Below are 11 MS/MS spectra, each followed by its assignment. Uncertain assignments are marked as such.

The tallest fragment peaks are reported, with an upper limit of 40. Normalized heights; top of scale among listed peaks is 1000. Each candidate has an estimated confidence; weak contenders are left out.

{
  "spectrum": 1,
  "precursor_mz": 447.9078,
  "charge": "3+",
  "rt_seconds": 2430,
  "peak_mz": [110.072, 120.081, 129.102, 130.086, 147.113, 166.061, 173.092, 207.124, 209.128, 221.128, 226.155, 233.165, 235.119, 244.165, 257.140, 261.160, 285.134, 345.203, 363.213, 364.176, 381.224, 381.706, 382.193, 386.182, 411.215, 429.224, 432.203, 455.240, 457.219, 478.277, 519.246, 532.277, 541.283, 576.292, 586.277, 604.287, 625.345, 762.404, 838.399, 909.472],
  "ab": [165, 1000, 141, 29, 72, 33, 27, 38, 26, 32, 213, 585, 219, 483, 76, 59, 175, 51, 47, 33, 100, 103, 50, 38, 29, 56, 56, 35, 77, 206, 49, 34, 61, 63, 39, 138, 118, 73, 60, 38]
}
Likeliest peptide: FIATFHFPHPK [near certain, 99%]
Precursor error: -1.0 ppm; Matched intensity: 88%; Neutral mass: 1340.702 Da
What each peak is:
- 110.072: imm. H
- 120.081: imm. F
- 129.102: y1-H2O+
- 130.086: y1-NH3+
- 147.113: y1+
- 173.092: int. AT
- 207.124: int. PH-CO
- 226.155: y2-H2O+
- 233.165: a2+
- 235.119: int. PH
- 244.165: y2+
- 257.140: int. FH-CO
- 261.160: b2+
- 285.134: int. FH
- 363.213: y3-H2O+
- 381.224: y3+
- 381.706: y6++
- 386.182: int. TFH
- 432.203: int. FHF
- 455.240: y7++
- 457.219: int. ATFH
- 478.277: y4+
- 519.246: int. HFPH
- 532.277: y9-H2O++
- 541.283: y9++
- 625.345: y5+
- 762.404: y6+
- 909.472: y7+

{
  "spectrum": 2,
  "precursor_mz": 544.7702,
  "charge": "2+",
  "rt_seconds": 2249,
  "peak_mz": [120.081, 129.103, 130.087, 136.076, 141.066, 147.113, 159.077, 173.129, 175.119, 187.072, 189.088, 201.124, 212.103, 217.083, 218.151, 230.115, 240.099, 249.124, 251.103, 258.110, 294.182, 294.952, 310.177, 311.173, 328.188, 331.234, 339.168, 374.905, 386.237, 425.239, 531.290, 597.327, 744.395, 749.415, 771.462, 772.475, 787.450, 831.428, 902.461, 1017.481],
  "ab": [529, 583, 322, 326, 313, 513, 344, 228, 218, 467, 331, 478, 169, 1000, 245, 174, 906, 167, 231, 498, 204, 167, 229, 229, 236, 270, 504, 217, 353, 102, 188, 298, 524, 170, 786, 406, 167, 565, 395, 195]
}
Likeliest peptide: ADASFSSLYK [near certain, 99%]
Precursor error: +6.7 ppm; Matched intensity: 52%; Neutral mass: 1087.526 Da
What each peak is:
- 120.081: imm. F
- 129.103: y1-H2O+
- 130.087: y1-NH3+
- 136.076: imm. Y
- 147.113: y1+
- 159.077: a2+
- 173.129: int. SL-CO
- 187.072: b2+
- 201.124: int. SL
- 230.115: a3+
- 240.099: b3-H2O+
- 258.110: b3+
- 310.177: y2+
- 597.327: y5+
- 744.395: y6+
- 831.428: y7+
- 902.461: y8+

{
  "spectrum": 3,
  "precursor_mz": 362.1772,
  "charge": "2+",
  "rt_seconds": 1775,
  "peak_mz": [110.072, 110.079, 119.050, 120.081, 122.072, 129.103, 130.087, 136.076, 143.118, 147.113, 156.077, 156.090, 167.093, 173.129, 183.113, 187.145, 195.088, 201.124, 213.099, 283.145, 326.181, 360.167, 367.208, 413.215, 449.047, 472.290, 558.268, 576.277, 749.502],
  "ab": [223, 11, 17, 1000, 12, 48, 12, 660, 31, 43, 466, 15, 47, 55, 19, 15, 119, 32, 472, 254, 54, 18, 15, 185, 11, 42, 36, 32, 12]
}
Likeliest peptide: FYSLGH [near certain, 99%]
Precursor error: +1.5 ppm; Matched intensity: 91%; Neutral mass: 722.340 Da
What each peak is:
- 110.072: imm. H
- 120.081: imm. F
- 136.076: imm. Y
- 156.077: y1+
- 173.129: int. SL-CO
- 183.113: int. SL-H2O
- 195.088: y2-H2O+
- 201.124: int. SL
- 213.099: y2+
- 283.145: a2+
- 326.181: y3+
- 413.215: y4+
- 558.268: y5-H2O+
- 576.277: y5+

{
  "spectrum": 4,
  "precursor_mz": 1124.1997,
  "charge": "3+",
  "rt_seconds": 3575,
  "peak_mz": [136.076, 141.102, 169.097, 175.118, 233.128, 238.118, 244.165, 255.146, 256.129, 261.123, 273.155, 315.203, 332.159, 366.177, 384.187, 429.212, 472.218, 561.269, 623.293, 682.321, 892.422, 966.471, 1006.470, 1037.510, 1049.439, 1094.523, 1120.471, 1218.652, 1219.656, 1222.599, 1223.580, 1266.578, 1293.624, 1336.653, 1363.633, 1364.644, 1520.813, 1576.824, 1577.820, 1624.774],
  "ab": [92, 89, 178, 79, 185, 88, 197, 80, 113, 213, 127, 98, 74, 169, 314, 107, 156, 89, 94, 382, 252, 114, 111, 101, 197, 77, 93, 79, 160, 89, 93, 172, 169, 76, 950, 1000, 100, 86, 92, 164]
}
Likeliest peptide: GPPAYHETLAGGAAAPYPASQPPYNPAYMDAPK [very likely, 90%]
Precursor error: +0.2 ppm; Matched intensity: 79%; Neutral mass: 3369.577 Da
What each peak is:
- 136.076: imm. Y
- 141.102: int. PA-CO
- 169.097: int. PA
- 233.128: int. PY-CO
- 238.118: int. PAS-H2O
- 244.165: y2+
- 256.129: int. PAS
- 261.123: int. PY
- 315.203: y3+
- 332.159: int. PAY
- 384.187: int. PASQ
- 429.212: int. PPAY
- 472.218: int. PPYN
- 561.269: y5+
- 623.293: b6+
- 682.321: y12++
- 892.422: y8+
- 966.471: b9+
- 1006.470: y9+
- 1037.510: b10+
- 1094.523: b11+
- 1266.578: y11+
- 1293.624: b14+
- 1363.633: y12+
- 1364.644: b15+
- 1624.774: b17+

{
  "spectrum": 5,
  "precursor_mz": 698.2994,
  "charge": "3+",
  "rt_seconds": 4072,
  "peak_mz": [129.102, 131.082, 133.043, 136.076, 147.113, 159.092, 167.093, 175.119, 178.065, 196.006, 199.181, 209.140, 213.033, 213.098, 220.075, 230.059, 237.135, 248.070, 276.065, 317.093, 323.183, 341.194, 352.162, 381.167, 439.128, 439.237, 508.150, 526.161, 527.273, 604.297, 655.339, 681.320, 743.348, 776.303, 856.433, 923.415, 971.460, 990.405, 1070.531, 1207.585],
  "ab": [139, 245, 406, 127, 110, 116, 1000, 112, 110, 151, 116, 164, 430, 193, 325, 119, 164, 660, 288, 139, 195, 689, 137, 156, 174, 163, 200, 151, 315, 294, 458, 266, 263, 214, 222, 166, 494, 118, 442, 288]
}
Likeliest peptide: SC[Carbamidomethyl]C[Carbamidomethyl]DYSLHVDISEWHKG [near certain, 99%]
Precursor error: -0.7 ppm; Matched intensity: 59%; Neutral mass: 2091.876 Da
What each peak is:
- 133.043: imm. C(cam)
- 136.076: imm. Y
- 159.092: imm. W
- 209.140: int. HV-CO
- 220.075: a2+
- 230.059: b2-H2O+
- 237.135: int. HV
- 248.070: b2+
- 276.065: int. C[Carbamidomethyl]D
- 323.183: y3-H2O+
- 341.194: y3+
- 352.162: int. HVD
- 439.128: int. C[Carbamidomethyl]DY
- 526.161: int. C[Carbamidomethyl]DYS
- 527.273: y4+
- 604.297: y10++
- 743.348: y6+
- 856.433: y7+
- 923.415: y15++
- 971.460: y8+
- 1070.531: y9+
- 1207.585: y10+

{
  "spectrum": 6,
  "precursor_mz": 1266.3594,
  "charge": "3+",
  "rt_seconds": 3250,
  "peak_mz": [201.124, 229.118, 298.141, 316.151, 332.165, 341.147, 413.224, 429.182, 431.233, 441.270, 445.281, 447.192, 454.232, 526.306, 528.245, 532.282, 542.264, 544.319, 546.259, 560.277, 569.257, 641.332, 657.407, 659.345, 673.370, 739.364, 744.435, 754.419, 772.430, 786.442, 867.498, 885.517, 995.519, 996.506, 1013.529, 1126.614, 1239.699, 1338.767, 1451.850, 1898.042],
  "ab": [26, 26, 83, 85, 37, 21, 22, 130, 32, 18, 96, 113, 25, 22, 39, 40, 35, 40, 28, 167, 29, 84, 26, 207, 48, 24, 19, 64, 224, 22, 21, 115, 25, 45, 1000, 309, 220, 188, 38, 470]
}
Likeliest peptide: SLEDVQ[Deamidated]AKVLEIPYKGKDLSMIVLLPNEIDGLQK [toss-up, 40%] or SLEDVQAKVLEIPYKGKDLSMIVLLPNEIDGLQK as its M+1 isotope [long shot, 15%] or something unlisted [toss-up, 45%]
Either deamidation, or the instrument picked a heavier isotope.
Neutral mass: 3796.056 Da
What each peak is, taking the likeliest candidate:
- 201.124: b2+
- 229.118: int. VQ[Deamidated]
- 298.141: int. DLS-H2O
- 316.151: int. DLS
- 332.165: int. LSM
- 341.147: int. PNE
- 431.233: int. SMIV
- 445.281: y4+
- 447.192: int. DLSM
- 454.232: int. LPNE
- 569.257: int. PNEID
- 995.519: y9-H2O+
- 996.506: y9-NH3+
- 1013.529: y9+
- 1126.614: y10+
- 1239.699: y11+
- 1338.767: y12+
- 1451.850: y13+
- 1898.042: y17+

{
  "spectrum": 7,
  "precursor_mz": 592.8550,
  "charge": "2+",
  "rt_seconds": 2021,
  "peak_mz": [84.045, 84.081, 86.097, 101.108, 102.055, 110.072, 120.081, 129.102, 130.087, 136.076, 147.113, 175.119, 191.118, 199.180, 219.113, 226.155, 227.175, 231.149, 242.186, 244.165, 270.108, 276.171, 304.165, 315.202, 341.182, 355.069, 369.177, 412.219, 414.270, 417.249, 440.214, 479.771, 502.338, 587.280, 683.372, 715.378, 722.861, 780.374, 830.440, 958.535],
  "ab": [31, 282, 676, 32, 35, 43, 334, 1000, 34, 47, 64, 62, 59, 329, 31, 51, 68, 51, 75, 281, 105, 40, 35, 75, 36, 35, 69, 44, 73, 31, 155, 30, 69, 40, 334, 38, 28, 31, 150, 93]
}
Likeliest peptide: IIKFPGDVAPK [near certain, 99%]
Precursor error: -0.9 ppm; Matched intensity: 87%; Neutral mass: 1183.695 Da
What each peak is:
- 84.081: imm. K-NH3
- 86.097: imm. L/I
- 101.108: imm. K
- 120.081: imm. F
- 129.102: y1-H2O+
- 130.087: y1-NH3+
- 147.113: y1+
- 199.180: a2+
- 226.155: y2-H2O+
- 227.175: b2+
- 242.186: int. IK
- 244.165: y2+
- 270.108: int. PGD
- 276.171: int. KF
- 315.202: y3+
- 369.177: int. PGDV
- 414.270: y4+
- 440.214: int. PGDVA
- 479.771: y9++
- 502.338: b4+
- 683.372: y7+
- 830.440: y8+
- 958.535: y9+

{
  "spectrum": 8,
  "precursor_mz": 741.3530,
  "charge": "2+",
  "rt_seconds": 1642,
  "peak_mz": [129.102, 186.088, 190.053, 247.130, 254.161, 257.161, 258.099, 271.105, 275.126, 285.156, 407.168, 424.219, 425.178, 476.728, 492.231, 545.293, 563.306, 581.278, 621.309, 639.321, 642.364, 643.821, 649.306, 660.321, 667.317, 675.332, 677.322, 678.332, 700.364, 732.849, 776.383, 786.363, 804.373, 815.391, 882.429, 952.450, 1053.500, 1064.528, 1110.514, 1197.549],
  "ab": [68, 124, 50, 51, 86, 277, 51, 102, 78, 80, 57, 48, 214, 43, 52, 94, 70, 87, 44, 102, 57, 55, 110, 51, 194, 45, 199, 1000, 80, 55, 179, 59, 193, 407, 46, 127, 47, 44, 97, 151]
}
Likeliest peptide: AGGVSGTHHPRPGHD [near certain, 99%]
Precursor error: -0.4 ppm; Matched intensity: 85%; Neutral mass: 1480.691 Da
What each peak is:
- 186.088: b3+
- 247.130: int. HH-CO
- 254.161: int. PR
- 257.161: a4+
- 271.105: y2+
- 275.126: int. HH
- 285.156: b4+
- 407.168: y4-H2O+
- 425.178: y4+
- 476.728: y8++
- 545.293: int. PRPGH
- 581.278: y5+
- 639.321: a8+
- 649.306: b8-H2O+
- 660.321: y6-H2O+
- 667.317: b8+
- 677.322: y13++
- 678.332: y6+
- 776.383: a9+
- 786.363: b9-H2O+
- 804.373: b9+
- 815.391: y7+
- 952.450: y8+
- 1053.500: y9+
- 1110.514: y10+
- 1197.549: y11+

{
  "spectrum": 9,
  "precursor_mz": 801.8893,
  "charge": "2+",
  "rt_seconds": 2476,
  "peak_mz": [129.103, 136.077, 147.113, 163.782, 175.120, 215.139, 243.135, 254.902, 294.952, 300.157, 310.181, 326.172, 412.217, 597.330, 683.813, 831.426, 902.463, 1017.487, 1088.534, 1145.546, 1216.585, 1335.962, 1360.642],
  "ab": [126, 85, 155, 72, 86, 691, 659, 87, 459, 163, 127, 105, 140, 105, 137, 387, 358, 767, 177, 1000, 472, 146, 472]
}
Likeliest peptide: LEGSAGADASFSSLYK [near certain, 99%]
Precursor error: +4.2 ppm; Matched intensity: 82%; Neutral mass: 1601.764 Da
What each peak is:
- 129.103: y1-H2O+
- 136.077: imm. Y
- 147.113: y1+
- 215.139: a2+
- 243.135: b2+
- 300.157: b3+
- 310.181: y2+
- 597.330: y5+
- 831.426: y7+
- 902.463: y8+
- 1017.487: y9+
- 1088.534: y10+
- 1145.546: y11+
- 1216.585: y12+
- 1360.642: y14+

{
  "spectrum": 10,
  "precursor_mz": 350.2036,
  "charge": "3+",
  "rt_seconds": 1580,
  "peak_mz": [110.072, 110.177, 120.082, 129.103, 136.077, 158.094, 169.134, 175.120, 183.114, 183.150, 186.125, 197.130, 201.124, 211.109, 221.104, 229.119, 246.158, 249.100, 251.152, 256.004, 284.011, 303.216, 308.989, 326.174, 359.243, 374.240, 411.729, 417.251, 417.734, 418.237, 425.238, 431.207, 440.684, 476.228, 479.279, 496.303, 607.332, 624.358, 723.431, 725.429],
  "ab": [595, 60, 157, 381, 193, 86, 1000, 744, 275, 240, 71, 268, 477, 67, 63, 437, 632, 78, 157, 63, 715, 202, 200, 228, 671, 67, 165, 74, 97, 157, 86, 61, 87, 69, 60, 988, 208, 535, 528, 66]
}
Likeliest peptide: PVEVQHLAR [near certain, 99%]
Precursor error: +6.1 ppm; Matched intensity: 70%; Neutral mass: 1047.589 Da
What each peak is:
- 110.072: imm. H
- 158.094: y1-NH3+
- 169.134: a2+
- 175.120: y1+
- 197.130: b2+
- 201.124: int. VE-CO
- 211.109: int. VE-H2O
- 229.119: int. VE
- 246.158: y2+
- 251.152: int. HL
- 326.174: b3+
- 359.243: y3+
- 417.734: y7-H2O++
- 425.238: b4+
- 479.279: y4-NH3+
- 496.303: y4+
- 607.332: y5-NH3+
- 624.358: y5+
- 723.431: y6+

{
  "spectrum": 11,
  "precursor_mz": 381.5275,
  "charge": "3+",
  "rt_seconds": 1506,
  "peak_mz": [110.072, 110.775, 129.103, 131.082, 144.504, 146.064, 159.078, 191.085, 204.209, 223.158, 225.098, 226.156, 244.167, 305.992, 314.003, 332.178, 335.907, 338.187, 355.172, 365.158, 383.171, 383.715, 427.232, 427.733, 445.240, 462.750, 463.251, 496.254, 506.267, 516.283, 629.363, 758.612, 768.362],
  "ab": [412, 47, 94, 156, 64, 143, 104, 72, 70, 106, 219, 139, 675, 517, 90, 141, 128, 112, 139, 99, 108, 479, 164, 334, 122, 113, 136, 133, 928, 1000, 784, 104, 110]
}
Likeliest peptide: MSASHIASNPK [near certain, 99%]
Precursor error: +5.0 ppm; Matched intensity: 71%; Neutral mass: 1141.561 Da
What each peak is:
- 110.072: imm. H
- 129.103: y1-H2O+
- 131.082: int. SA-CO
- 159.078: int. SA
- 191.085: a2+
- 225.098: int. SH
- 226.156: y2-H2O+
- 244.167: y2+
- 338.187: int. SHI
- 383.171: int. SASH
- 383.715: y7++
- 427.232: y8++
- 445.240: y4+
- 462.750: y9++
- 506.267: y10++
- 516.283: y5+
- 629.363: y6+

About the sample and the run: Biological source: Homo sapiens. Which fragmentation method? HCD.